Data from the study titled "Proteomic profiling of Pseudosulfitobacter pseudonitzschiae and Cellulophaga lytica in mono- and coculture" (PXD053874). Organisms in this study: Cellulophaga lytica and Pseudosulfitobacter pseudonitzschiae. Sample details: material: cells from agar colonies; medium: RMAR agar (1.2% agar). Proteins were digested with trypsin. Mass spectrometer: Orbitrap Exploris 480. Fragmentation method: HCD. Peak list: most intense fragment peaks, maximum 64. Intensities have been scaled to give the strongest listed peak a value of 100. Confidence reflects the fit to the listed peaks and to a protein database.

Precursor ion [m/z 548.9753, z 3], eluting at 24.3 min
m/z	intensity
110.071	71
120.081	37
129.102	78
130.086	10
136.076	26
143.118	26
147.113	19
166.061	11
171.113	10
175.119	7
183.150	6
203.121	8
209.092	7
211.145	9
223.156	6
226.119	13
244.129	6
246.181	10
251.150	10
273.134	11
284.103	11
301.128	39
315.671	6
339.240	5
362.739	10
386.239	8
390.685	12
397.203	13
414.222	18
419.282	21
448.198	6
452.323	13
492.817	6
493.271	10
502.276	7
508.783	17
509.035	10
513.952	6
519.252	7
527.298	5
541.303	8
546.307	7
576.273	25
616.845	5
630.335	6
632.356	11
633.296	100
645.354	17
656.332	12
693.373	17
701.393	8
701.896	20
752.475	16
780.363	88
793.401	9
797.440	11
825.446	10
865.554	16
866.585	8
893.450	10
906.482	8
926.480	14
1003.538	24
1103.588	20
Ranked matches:
  DKGIKPLIFGGSQER (prob. 0.98)
Share of listed intensity explained: 35% | Backbone bonds with an ion: 8 of 14 | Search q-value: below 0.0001 | Protein match: cysteine desulfurase (Celly_0024, F0RFB7) | Species: Cellulophaga lytica | Precursor neutral mass: 1643.904 Da | Residues whose order the peaks leave open: D1-K2, G3-K5, P6-L7, S12-E14
Peak assignments: 120.081: F immonium, 175.119: y1+, 226.119: b2-H2O+, 244.129: b2+, 339.240: internal-IKP, 390.685: y7++, 452.323: internal-IKPL, 519.252: y4+, 576.273: y5+, 633.296: y6+, 701.393: y13++, 752.475: b7+, 780.363: y7+, 865.554: b8+, 893.450: y8+, 1103.588: y10+